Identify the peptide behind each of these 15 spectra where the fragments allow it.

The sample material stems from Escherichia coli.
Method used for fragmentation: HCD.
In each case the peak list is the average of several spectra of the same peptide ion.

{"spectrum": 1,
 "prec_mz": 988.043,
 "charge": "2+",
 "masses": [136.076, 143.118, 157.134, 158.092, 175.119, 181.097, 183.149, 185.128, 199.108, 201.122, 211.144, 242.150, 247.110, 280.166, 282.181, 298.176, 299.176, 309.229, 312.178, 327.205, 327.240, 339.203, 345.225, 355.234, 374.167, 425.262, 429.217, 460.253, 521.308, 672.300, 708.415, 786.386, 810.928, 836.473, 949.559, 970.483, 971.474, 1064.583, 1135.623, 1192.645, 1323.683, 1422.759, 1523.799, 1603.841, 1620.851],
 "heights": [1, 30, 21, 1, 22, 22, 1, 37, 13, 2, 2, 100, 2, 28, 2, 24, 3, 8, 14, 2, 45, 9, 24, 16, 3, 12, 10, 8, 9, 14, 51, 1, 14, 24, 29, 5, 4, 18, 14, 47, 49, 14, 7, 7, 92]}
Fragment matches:
y1: 175.12
y2: 312.18
y3: 425.26
y6: 708.42
y7: 836.47
y8: 949.56
y9: 1064.58
y10: 1135.62
y11: 1192.65
y12: 1323.68
y13: 1422.76
y14: 1523.80
y15: 1620.85
y15^2+: 810.93
b2: 185.13
b3: 242.15
b4: 355.23
y1-17: 158.09
a2: 157.13
a4: 327.24
internal-PT-18: 181.10
internal-IP-28: 183.15
internal-PT: 199.11
internal-TV: 201.12
internal-IP: 211.14
internal-PTV-18: 280.17
internal-PTV: 298.18
internal-IQP: 339.20
internal-PTVM: 429.22
internal-PTV isotope: 299.18
Proposed sequence: ALGIPTVMGADIQPSVLHR (confidence 0.99)
Calculated monoisotopic mass: 1974.0721 Da
Order taken from the database: A1-L2, P14-V16

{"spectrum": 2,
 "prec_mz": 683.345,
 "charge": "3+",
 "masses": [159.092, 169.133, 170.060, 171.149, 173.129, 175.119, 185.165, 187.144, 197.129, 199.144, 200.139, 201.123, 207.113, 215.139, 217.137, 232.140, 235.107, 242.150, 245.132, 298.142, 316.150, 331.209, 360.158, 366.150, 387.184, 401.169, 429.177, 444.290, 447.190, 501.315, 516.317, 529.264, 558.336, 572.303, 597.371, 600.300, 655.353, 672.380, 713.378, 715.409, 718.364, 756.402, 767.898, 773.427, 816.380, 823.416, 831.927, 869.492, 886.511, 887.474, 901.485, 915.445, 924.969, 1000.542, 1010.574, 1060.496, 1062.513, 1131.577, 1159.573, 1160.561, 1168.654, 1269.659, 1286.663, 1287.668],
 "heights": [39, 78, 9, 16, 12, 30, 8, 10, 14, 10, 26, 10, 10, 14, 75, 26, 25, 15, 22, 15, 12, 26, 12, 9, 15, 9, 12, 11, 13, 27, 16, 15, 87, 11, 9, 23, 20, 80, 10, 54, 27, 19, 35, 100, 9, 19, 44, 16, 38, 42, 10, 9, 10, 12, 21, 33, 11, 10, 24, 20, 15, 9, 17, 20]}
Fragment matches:
y1: 175.12
y4: 516.32
y11^2+: 718.36
y12^2+: 767.90
y13^2+: 831.93
y14^2+: 924.97
b14^2+: 823.42
W immonium: 159.09
Proposed sequence: AGAWQVINYREEDLVER (confidence 0.80) or AGAWQVINYREEN(+0.98)LVER (confidence 0.05)

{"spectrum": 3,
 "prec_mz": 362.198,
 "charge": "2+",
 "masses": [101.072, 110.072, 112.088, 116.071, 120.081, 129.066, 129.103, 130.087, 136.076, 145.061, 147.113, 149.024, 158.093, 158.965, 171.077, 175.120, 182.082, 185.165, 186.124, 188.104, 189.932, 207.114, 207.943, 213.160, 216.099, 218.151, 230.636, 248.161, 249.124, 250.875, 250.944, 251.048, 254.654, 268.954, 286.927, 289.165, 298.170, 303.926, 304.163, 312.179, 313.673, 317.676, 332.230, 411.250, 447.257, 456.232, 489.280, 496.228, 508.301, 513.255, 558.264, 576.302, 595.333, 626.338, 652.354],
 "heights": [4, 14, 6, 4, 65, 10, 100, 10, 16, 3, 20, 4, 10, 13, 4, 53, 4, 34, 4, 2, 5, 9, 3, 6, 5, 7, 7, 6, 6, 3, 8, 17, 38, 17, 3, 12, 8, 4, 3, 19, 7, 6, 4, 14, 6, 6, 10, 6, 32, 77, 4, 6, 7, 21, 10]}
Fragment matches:
y1: 175.12
y2: 312.18
y3: 411.25
y4: 508.30
y4^2+: 254.65
y5: 595.33
y5^2+: 298.17
y6: 652.35
b2: 129.07
b3: 216.10
y1-17: 158.09
y5-18^2+: 289.17
y6-18^2+: 317.68
a2: 101.07
a3: 188.10
H immonium: 110.07
R-17 immonium: 112.09
Proposed sequence: AGSPVHR (confidence 0.99)
Calculated monoisotopic mass: 722.3824 Da
Order taken from the database: none

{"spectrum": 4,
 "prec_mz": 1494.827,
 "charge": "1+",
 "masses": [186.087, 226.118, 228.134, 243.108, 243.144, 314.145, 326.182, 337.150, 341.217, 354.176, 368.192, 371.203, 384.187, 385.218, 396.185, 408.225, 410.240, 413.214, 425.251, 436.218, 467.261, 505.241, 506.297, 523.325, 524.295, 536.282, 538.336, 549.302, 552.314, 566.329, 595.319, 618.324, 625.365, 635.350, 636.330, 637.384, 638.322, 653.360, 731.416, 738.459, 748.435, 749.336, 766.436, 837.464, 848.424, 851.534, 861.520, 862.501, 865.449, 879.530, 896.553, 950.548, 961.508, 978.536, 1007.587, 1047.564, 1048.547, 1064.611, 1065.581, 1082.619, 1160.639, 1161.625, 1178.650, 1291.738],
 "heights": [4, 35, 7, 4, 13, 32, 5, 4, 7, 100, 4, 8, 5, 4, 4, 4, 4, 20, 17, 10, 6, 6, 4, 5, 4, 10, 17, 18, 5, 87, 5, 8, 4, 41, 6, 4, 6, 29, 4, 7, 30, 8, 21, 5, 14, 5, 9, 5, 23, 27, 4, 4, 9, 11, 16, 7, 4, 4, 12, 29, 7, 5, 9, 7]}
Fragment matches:
y10: 1082.62
b2: 186.09
b3: 314.15
b4: 413.21
b6: 638.32
b8: 865.45
b9: 978.54
b11: 1178.65
b12: 1291.74
y10-18: 1064.61
b8-17: 848.42
b9-17: 961.51
b10-18: 1047.56
b10-17: 1048.55
b11-18: 1160.64
b11-17: 1161.63
a4: 385.22
a8: 837.46
a9: 950.55
internal-QVL: 341.22
internal-PQQ: 354.18
internal-PQQVL: 566.33
internal-PQQVLS: 653.36
Proposed sequence: ANQVPQQVLSLLQG (confidence 0.99)
Calculated monoisotopic mass: 1493.8202 Da
Order taken from the database: A1-N2, P5-Q6, Q7-V8, S10-L11, Q13-G14

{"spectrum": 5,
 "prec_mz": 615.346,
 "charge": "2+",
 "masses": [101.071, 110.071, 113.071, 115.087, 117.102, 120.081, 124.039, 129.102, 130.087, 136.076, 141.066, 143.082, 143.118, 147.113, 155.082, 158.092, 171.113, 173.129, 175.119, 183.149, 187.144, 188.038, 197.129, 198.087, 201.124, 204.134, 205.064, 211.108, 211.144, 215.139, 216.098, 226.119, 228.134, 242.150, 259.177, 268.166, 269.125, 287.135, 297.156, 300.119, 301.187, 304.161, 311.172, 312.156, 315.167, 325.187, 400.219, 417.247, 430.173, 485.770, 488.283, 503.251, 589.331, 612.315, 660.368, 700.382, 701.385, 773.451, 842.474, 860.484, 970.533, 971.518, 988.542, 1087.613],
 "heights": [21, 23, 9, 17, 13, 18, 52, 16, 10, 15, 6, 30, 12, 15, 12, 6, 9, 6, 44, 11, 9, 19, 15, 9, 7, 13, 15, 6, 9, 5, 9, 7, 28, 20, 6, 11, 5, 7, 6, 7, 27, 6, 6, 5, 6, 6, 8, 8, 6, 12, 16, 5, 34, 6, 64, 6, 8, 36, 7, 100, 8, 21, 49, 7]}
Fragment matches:
y1: 175.12
y2: 304.16
y3: 417.25
y4: 488.28
y5: 589.33
y6: 660.37
y7: 773.45
y8: 860.48
y9: 988.54
y10: 1087.61
b2: 143.08
b3: 242.15
y1-17: 158.09
y2-17: 287.14
y3-17: 400.22
y8-18: 842.47
y9-18: 970.53
y9-17: 971.52
y9-18^2+: 485.77
a2: 115.09
internal-AV-28: 143.12
internal-AV: 171.11
internal-SL-28: 173.13
internal-QS-18: 198.09
internal-SL: 201.12
internal-QS: 216.10
internal-VQ: 228.13
internal-VQS-18: 297.16
internal-VQS: 315.17
Q immonium: 101.07
Proposed sequence: AAVQSLATALER (confidence 0.99)
Calculated monoisotopic mass: 1228.6776 Da
Order taken from the database: none

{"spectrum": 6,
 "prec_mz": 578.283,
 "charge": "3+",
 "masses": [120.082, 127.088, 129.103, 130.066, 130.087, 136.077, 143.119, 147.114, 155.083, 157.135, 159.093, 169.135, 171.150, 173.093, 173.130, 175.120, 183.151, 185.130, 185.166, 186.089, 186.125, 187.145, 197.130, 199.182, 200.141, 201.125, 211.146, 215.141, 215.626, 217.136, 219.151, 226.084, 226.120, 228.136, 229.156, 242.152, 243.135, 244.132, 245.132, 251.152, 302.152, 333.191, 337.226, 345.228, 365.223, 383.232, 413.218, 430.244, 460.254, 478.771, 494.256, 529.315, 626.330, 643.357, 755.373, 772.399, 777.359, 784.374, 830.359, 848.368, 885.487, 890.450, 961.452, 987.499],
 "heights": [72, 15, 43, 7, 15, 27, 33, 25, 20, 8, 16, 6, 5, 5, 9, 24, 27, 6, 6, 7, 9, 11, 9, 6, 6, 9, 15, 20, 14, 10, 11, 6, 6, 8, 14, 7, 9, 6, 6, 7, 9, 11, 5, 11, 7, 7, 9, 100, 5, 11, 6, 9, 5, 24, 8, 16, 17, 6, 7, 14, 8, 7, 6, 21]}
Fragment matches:
y1: 175.12
y3: 333.19
y4: 430.24
y4^2+: 215.63
y5: 529.32
y6: 643.36
y7: 772.40
y8: 885.49
b3: 242.15
b9: 848.37
b10: 961.45
y4-17: 413.22
y6-17: 626.33
y7-17: 755.37
b9-64: 784.37
b9-18: 830.36
internal-GLG: 228.14
internal-LGM: 302.15
Proposed sequence: AGLGMM(+15.99)DGVLENVPSAR (confidence 0.50) or AGLGM(+15.99)MDGVLENVPSAR (confidence 0.45)
Same sequence; the site is what is uncertain.

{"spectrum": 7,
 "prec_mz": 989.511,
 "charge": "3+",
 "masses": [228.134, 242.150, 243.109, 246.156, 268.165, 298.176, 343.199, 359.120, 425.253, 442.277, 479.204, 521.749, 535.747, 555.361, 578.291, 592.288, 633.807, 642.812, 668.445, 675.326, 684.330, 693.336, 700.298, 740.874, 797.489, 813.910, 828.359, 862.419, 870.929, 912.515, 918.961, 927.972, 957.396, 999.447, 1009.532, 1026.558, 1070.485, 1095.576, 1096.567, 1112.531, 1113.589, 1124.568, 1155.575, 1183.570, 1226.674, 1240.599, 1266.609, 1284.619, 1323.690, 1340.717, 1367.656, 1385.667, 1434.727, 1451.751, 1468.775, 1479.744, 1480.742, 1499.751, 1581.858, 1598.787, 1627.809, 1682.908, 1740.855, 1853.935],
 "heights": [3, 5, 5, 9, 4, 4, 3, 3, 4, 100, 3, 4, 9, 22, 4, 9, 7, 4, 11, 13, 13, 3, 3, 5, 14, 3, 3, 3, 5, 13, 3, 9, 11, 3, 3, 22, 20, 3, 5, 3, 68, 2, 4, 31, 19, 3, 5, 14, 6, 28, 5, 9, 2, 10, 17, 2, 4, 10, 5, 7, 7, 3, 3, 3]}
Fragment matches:
y2: 246.16
y4: 442.28
y5: 555.36
y6: 668.45
y7: 797.49
y8: 912.52
y9: 1026.56
y10: 1113.59
y11: 1226.67
y12: 1340.72
y13: 1468.78
y14: 1581.86
y15: 1682.91
b4: 359.12
b7: 700.30
b8: 828.36
b9: 957.40
b9^2+: 479.20
b10: 1070.49
b10^2+: 535.75
b11: 1183.57
b11^2+: 592.29
b12: 1284.62
b12^2+: 642.81
b13: 1385.67
b13^2+: 693.34
b15^2+: 813.91
b16: 1740.86
b16^2+: 870.93
b17: 1853.94
y4-17: 425.25
y9-17: 1009.53
y10-18: 1095.58
y10-17: 1096.57
y12-17: 1323.69
y13-17: 1451.75
b12-18: 1266.61
b12-18^2+: 633.81
b13-18: 1367.66
b13-18^2+: 684.33
b14-18: 1480.74
b14-18^2+: 740.87
b16-17^2+: 862.42
b17-17^2+: 918.96
a11: 1155.58
internal-NL: 228.13
internal-LQ: 242.15
internal-QN: 243.11
internal-PVA: 268.17
internal-TLQ: 343.20
Proposed sequence: AGN(+0.98)DANRQELLTTLQNLSNDELLPVAR (confidence 0.50) or AGNDAN(+0.98)RQELLTTLQNLSNDELLPVAR (confidence 0.50)
Same sequence; the site is what is uncertain.

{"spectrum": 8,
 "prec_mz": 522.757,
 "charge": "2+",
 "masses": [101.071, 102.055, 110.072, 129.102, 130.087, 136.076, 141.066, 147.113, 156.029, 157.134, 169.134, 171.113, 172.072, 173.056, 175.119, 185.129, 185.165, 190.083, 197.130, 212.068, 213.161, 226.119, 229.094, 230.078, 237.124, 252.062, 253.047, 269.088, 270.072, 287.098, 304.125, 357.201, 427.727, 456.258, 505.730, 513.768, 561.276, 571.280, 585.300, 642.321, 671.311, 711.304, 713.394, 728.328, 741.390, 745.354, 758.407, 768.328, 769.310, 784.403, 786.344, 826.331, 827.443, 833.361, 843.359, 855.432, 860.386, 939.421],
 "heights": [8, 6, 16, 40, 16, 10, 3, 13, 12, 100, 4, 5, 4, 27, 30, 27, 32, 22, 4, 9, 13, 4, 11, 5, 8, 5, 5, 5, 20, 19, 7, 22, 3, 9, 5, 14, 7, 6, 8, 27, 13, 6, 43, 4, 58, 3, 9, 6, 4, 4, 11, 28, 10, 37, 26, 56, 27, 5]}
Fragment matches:
y2: 190.08
y3: 304.13
y7: 745.35
y8: 860.39
b2: 185.13
b4: 456.26
b5: 585.30
b6: 642.32
b7: 741.39
b8: 855.43
y2-18: 172.07
y2-17: 173.06
y3-17: 287.10
y7-17: 728.33
y8-17: 843.36
a2: 157.13
a7: 713.39
a8: 827.44
internal-NN: 229.09
E immonium: 102.06
Proposed sequence: ALDREGVNNG (confidence 0.99)
Calculated monoisotopic mass: 1043.4996 Da
Order taken from the database: A1-L2, N9-G10

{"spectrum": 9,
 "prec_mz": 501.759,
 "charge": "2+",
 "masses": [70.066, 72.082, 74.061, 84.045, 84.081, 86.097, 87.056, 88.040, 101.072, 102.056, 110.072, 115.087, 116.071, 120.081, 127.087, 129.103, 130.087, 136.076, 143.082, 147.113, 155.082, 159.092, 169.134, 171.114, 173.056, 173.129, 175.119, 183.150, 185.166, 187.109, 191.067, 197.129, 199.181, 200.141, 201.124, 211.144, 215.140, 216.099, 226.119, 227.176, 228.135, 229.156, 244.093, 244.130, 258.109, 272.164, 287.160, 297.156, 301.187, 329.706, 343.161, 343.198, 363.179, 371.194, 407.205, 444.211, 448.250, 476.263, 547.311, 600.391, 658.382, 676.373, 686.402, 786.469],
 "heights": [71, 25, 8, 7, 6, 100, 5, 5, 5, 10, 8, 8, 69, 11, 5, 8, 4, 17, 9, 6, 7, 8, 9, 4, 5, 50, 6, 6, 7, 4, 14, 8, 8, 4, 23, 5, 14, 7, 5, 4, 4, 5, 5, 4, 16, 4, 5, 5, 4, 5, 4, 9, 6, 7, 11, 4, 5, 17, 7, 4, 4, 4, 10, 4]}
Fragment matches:
y2: 191.07
b2: 143.08
b3: 258.11
b4: 371.19
y2-18: 173.06
y4-18: 343.16
a2: 115.09
a4: 343.20
internal-TGG: 216.10
internal-GGL: 228.14
internal-ITG: 272.16
T immonium: 74.06
L/I immonium: 86.10
D immonium: 88.04
Proposed sequence: AADIITGGLDG (confidence 0.90)
Calculated monoisotopic mass: 1001.5029 Da
Order taken from the database: I5-L9, D10-G11

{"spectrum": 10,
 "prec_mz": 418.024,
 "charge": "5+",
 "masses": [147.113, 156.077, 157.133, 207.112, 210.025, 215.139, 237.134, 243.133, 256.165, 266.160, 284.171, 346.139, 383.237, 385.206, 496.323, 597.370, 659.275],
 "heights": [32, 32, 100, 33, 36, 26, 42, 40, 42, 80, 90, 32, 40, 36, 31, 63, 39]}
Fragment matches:
y1: 147.11
y2: 284.17
y3: 383.24
y4: 496.32
y5: 597.37
b3: 256.17
b4: 385.21
y2-18: 266.16
internal-TL: 215.14
internal-VH: 237.13
internal-IE: 243.13
Proposed sequence: AAIEYAIANDRDSVTLVHK (confidence 0.90)
Calculated monoisotopic mass: 2085.0855 Da
Order taken from the database: A1-I3, Y5-V14

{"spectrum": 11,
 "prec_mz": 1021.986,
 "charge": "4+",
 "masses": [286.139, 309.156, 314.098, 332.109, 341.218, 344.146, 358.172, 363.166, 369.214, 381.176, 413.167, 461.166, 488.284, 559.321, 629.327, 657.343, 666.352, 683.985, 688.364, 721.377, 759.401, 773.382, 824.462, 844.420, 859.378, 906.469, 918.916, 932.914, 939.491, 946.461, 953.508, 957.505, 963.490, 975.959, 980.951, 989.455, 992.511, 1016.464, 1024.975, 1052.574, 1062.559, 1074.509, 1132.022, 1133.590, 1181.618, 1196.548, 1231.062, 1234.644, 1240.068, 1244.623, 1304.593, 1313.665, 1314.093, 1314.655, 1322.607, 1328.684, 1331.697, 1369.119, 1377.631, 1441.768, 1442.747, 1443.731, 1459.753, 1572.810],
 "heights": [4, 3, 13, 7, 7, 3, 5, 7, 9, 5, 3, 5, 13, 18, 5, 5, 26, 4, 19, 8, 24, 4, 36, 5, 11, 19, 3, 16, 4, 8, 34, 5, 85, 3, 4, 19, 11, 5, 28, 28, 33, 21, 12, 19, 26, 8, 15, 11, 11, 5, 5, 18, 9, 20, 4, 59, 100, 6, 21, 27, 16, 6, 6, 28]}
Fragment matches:
y4: 488.28
y5: 559.32
y6: 688.36
y7: 759.40
y8: 906.47
y9: 963.49
y10: 1062.56
y11: 1133.59
y12: 1234.64
y13: 1331.70
y13^2+: 666.35
y14: 1459.75
b6: 629.33
b9: 939.49
b15^2+: 859.38
b16^2+: 932.91
b17^2+: 989.46
b18^2+: 1024.98
b19^2+: 1074.51
b20^2+: 1132.02
b21^2+: 1196.55
b22^2+: 1240.07
b24^2+: 1377.63
y3-17: 358.17
y9-17: 946.46
y14-18^2+: 721.38
b17-17^2+: 980.95
b18-17^2+: 1016.46
b22-18^2+: 1231.06
b23-18^2+: 1304.59
b24-17^2+: 1369.12
internal-AVD: 286.14
internal-DES-18: 314.10
internal-DES: 332.11
internal-VDE: 344.15
internal-SFQ: 363.17
internal-PTAV: 369.21
Proposed sequence: AADN(+0.98)KKPVNSWTC(+57.02)EDFLAVDESFQPTAVGFAEALNNK (confidence 0.75) or AADNKKPVN(+0.98)SWTC(+57.02)EDFLAVDESFQPTAVGFAEALNNK (confidence 0.20)
Same sequence; the site is what is uncertain.

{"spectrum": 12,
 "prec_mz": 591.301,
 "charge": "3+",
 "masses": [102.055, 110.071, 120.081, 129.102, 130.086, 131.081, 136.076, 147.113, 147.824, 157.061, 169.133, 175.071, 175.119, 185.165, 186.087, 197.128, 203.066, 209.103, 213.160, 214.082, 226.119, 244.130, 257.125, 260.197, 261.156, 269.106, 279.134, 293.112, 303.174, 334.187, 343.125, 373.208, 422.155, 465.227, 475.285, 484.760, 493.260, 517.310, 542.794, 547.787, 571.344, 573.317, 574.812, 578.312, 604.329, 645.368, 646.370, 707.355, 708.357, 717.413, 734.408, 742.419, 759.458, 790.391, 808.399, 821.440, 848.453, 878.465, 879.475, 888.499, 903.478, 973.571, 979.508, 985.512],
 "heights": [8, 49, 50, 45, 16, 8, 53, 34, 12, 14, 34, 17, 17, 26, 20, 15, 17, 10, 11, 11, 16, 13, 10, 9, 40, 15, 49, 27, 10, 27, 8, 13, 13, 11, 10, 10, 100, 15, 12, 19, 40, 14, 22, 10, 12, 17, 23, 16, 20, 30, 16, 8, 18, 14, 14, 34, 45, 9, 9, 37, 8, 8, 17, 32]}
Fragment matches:
y1: 175.12
y7: 742.42
y8: 879.48
y11^2+: 574.81
b2: 186.09
b3: 257.13
b16-18^2+: 790.39
H immonium: 110.07
F immonium: 120.08
Y immonium: 136.08
Proposed sequence: ANAFGYPATHTIQAPGR (confidence 0.90)
Calculated monoisotopic mass: 1770.8802 Da
Order taken from the database: A1-N2, F4-Y6, P7-T9, T11-G16

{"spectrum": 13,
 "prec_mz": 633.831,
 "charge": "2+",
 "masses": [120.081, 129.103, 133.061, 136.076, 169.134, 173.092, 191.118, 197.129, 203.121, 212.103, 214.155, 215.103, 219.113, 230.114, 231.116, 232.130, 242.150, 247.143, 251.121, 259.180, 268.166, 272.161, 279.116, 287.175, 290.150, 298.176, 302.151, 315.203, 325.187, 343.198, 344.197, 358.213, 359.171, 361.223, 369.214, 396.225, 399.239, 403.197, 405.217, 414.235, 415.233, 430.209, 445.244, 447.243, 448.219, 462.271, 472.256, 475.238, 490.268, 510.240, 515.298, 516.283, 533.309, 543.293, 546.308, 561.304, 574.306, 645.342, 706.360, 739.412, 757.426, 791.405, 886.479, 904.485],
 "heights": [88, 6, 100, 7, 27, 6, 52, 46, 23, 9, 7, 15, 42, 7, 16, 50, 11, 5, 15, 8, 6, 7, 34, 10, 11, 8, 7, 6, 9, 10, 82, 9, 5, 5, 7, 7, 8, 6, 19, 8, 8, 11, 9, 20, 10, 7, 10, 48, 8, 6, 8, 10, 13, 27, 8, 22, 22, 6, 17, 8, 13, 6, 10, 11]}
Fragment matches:
y1: 133.06
y2: 232.13
y4: 510.24
y6: 706.36
b2: 219.11
b3: 290.15
b5: 448.22
b6: 561.30
b8: 757.43
y2-17: 215.10
b5-18: 430.21
b6-18: 543.29
b8-18: 739.41
b9-18: 886.48
a2: 191.12
a6: 533.31
internal-PV-28: 169.13
internal-AT: 173.09
internal-PV: 197.13
internal-MV-28: 203.12
internal-ATG-18: 212.10
internal-ATG: 230.11
internal-MV: 231.12
internal-VF: 247.14
internal-FM-28: 251.12
internal-GLP: 268.17
internal-TGL: 272.16
internal-FM: 279.12
internal-ATGL: 343.20
internal-PVF: 344.20
internal-TGLP: 369.21
internal-PVFM: 475.24
internal-PVFMV: 574.31
F immonium: 120.08
Proposed sequence: AFATGLPVFMVN (confidence 0.99)
Calculated monoisotopic mass: 1265.6478 Da
Order taken from the database: A1-F2, T4-G5, P7-V8, F9-M10

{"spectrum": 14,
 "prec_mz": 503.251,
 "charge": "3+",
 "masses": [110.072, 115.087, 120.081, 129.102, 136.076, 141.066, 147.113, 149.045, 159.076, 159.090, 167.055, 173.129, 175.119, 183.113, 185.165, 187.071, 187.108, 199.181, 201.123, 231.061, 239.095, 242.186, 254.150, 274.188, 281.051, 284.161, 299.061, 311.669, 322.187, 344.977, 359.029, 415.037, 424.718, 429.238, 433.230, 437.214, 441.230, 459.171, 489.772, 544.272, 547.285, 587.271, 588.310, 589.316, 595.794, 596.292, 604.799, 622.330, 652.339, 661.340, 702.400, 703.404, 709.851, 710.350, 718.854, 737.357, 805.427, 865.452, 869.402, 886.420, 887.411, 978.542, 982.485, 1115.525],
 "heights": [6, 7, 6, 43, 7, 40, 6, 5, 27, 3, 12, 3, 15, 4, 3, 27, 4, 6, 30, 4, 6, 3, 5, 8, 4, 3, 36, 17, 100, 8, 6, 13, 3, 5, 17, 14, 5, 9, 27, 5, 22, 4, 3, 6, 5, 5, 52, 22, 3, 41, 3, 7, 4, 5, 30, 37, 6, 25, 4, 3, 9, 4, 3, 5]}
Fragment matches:
y1: 175.12
y2: 322.19
y3: 437.21
y5: 622.33
y5^2+: 311.67
y6: 737.36
y7: 865.45
y7^2+: 433.23
y8: 978.54
y8^2+: 489.77
y9^2+: 547.29
y10^2+: 604.80
y11^2+: 661.34
y11^3+: 441.23
y12^2+: 718.85
b2: 187.07
b8: 886.42
y7-17^2+: 424.72
y10-18^2+: 595.79
y11-18^2+: 652.34
y12-18^2+: 709.85
a2: 159.08
internal-DD: 231.06
internal-IK: 242.19
internal-DLDD: 459.17
F immonium: 120.08
y10-18^2+ isotope: 596.29
y12-18^2+ isotope: 710.35
Proposed sequence: ADLDDIKDGKDFR (confidence 0.99)
Calculated monoisotopic mass: 1506.7314 Da
Order taken from the database: G9-K10

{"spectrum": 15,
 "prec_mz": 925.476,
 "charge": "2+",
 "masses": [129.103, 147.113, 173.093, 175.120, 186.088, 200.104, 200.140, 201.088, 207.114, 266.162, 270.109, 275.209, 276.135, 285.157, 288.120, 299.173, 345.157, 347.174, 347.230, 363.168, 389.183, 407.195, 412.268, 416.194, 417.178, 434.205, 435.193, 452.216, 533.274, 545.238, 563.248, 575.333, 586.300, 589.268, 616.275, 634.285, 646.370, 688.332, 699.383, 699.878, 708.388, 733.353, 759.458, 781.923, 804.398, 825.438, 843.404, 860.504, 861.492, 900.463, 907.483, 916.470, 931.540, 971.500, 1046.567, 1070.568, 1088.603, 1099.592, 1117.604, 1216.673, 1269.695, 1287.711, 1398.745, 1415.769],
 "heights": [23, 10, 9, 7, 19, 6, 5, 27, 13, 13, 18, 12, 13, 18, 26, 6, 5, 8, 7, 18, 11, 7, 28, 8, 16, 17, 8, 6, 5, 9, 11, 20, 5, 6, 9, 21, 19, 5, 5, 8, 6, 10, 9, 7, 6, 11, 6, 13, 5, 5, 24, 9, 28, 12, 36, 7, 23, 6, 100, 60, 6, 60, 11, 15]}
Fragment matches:
y1: 147.11
y2: 275.21
y3: 412.27
y4: 575.33
y5: 646.37
y6: 759.46
y7: 860.50
y8: 931.54
y9: 1046.57
y10: 1117.60
y11: 1216.67
y12: 1287.71
y13: 1415.77
y13^2+: 708.39
y14^2+: 781.92
y15^2+: 825.44
b2: 201.09
b3: 288.12
b4: 435.19
b5: 563.25
b6: 634.29
b7: 733.35
b8: 804.40
y1-18: 129.10
y10-18: 1099.59
y12-18: 1269.70
y13-17: 1398.75
y13-18^2+: 699.38
y13-17^2+: 699.88
b3-18: 270.11
b4-18: 417.18
b5-18: 545.24
b6-18: 616.28
a2: 173.09
a4: 407.20
prec-18^2+: 916.47
internal-QA: 200.10
internal-HK: 266.16
internal-FQ: 276.14
internal-QAV: 299.17
internal-SFQ-18: 345.16
internal-FQA: 347.17
internal-SFQ: 363.17
internal-SFQA: 434.21
Proposed sequence: AESFQAVADATLAYHKK (confidence 0.99)
Calculated monoisotopic mass: 1848.9370 Da
Order taken from the database: A1-E2